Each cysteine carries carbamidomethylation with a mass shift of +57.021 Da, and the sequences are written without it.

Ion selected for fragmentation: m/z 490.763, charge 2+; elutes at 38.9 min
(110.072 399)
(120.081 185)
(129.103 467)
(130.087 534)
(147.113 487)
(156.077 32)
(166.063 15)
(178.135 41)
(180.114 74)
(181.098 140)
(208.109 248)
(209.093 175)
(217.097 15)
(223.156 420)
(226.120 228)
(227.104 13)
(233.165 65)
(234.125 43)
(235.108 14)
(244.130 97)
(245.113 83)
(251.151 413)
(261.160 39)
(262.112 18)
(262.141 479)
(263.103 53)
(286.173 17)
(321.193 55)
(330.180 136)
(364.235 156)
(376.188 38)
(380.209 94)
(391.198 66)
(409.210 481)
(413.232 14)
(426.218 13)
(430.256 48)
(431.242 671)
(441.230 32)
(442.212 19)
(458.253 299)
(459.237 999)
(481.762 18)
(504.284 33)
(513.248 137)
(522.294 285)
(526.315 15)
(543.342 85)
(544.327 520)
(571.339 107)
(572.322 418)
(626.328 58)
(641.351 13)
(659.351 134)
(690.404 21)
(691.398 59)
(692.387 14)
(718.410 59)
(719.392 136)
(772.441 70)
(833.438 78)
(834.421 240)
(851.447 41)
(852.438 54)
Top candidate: [Gln->pyro-Glu]-QPLHIFDK 0.90
Molecular formula: C47H69N11O12
Calculated monoisotopic mass: 979.5127 Da
Matched intensity: 83%
Bonds covered: 6 of 7
Organism: Homo sapiens
Precursor neutral mass: 979.511 Da
Residues the ladder does not order: Q1-P2
Identified fragments: 147.113 (y1), 262.141 (y2), 409.210 (y3), 522.294 (y4), 659.351 (y5), 330.180 (y5 2+), 772.441 (y6), 209.093 (b2), 459.237 (b4), 572.322 (b5), 719.392 (b6), 834.421 (b7), 129.103 (y1-H2O), 130.087 (y1-NH3), 244.130 (y2-H2O), 245.113 (y2-NH3), 391.198 (y3-H2O), 504.284 (y4-H2O), 441.230 (b4-H2O), 442.212 (b4-NH3), 181.098 (a2), 431.242 (a4), 544.327 (a5), 691.398 (a6), 481.762 (parent-H2O 2+), 223.156 (int(LH-CO)), 233.165 (int(IF-CO)), 235.108 (int(FD-CO)), 251.151 (int(LH)), 261.160 (int(IF)), 263.103 (int(FD)), 364.235 (int(LHI)), 376.188 (int(IFD)), 513.248 (int(HIFD)), 110.072 (immonium H), 120.081 (immonium F)

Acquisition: The sample material stems from Homo sapiens. For these spectra the fragmentation method was HCD.